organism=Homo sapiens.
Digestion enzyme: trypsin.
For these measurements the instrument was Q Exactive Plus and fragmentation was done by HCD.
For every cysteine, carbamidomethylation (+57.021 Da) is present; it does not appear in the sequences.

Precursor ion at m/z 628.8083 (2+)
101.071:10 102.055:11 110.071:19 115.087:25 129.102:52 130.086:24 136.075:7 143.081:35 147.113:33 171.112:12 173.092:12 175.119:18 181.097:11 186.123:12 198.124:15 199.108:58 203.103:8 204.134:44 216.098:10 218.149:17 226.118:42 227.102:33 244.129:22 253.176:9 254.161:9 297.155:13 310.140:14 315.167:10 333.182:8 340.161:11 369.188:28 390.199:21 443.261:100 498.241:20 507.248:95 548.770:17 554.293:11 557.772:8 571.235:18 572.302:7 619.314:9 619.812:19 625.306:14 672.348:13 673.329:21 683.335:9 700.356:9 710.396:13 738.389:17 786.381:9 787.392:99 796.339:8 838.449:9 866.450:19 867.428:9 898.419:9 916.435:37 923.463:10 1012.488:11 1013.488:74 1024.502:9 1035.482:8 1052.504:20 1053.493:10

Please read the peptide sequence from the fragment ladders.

Precursor: m/z 628.8083; charge: 2+; neutral mass: 1255.602 Da.

y series read C-terminus first; origin at water plus a proton (19.018):
y1 147.113: +128.095 = K
y2 218.149: +71.036 = A
y4 443.261: +225.112 = tentatively P + Q, order unknown
y5 572.302: +129.041 = E
y6 700.356: +128.054 = Q
y7 787.392: +87.036 = S
y8 916.435: +129.043 = E
y9 1013.488: +97.053 = P
Between the last y ion and the whole peptide (MH+): 243.12 = tentatively D + K, or R + S, order unknown

b series | from N-terminus | start H+ (1.007):
b2 143.081: +142.074 = a gap consistent with A + A
b3 244.129: +101.048 = T

Partial sequence: <142.074>TPESQE<225.112>AK.

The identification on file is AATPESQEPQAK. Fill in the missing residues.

- AA: calculated 142.074, observed 142.074
- PQ: calculated 225.111, observed 225.112
Its calculated mass is 1255.604 Da, and the precursor gives 1255.602.

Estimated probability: 99%
Matched peaks: 101.071 imm. Q, 102.055 imm. E, 115.087 a2, 129.102 y1-H2O, 130.086 y1-NH3, 143.081 b2, 147.113 y1, 171.112 internal TP-CO, 173.092 internal AT, 181.097 internal TP-H2O, 199.108 internal TP, 216.098 internal SQ, 218.149 y2, 226.118 b3-H2O, 227.102 internal PE, 244.129 b3, 297.155 internal PQA, 443.261 y4, 498.241 y9-H2O^2, 507.248 y9^2, 548.770 y10-H2O^2, 554.293 y5-H2O, 557.772 y10^2, 571.235 internal PESQE, 572.302 y5, 683.335 y6-NH3, 700.356 y6, 787.392 y7, 796.339 b8-H2O, 898.419 y8-H2O, 916.435 y8, 1013.488 y9